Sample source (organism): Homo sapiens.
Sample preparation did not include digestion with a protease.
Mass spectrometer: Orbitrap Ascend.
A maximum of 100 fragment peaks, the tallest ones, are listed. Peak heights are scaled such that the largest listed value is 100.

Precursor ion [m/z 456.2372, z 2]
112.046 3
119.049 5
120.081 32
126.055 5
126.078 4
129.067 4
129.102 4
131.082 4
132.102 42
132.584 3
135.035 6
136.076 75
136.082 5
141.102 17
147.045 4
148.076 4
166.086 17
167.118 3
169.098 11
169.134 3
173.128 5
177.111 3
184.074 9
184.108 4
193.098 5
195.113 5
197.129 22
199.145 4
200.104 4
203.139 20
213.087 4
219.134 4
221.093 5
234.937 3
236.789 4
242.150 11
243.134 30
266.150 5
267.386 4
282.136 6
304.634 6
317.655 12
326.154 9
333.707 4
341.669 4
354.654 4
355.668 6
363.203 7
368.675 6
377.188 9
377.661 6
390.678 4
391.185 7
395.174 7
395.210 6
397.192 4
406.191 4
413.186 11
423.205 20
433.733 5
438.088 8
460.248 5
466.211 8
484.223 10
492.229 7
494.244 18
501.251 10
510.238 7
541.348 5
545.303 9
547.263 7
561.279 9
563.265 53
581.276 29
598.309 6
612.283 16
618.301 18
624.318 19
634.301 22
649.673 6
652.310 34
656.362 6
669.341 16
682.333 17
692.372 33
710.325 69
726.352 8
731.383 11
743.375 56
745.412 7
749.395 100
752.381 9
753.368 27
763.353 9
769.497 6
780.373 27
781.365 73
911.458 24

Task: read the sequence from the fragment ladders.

Precursor record: m/z 456.2372 | charge 2+ | neutral mass 910.460 Da.

In the b series, reading runs from the N-terminus and begins at a proton (1.007):
b2 169.098: +168.091 = a gap that may be A + P (this step gives no order)
b3 266.150: +97.052 = P
b4 363.203: +97.053 = P
b5 494.244: +131.041 = M
b6 581.276: +87.032 = S
b7 652.310: +71.034 = A
b8 780.373: +128.063 = Q
Last b ion to whole peptide (MH+, less water): 113.08 = L/I

What the steps support is {168.091}PPMSAQL; they leave the rest open. Leu and Ile weigh the same, so both are written L.

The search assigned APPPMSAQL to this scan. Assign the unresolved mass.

168.091 Da is AP, whose residues add up to 168.090.
Total: 910.458 Da calculated, 910.460 Da from the precursor.

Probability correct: 99%
Identified fragments: 132.102: y1, 141.102: a2, 169.098: b2, 242.150: y2-H2O, 243.134: y2-NH3, 266.150: b3, 326.154: int. PPM, 363.203: b4, 413.186: int. PPMS, 423.205: int. PPPM, 484.223: int. PPMSA, 494.244: b5, 510.238: int. PPPMS, 563.265: b6-H2O, 581.276: b6, 612.283: int. PPMSAQ, 624.318: a7, 634.301: b7-H2O, 652.310: b7, 726.352: y7-NH3, 743.375: y7, 752.381: a8, 763.353: b8-NH3, 780.373: b8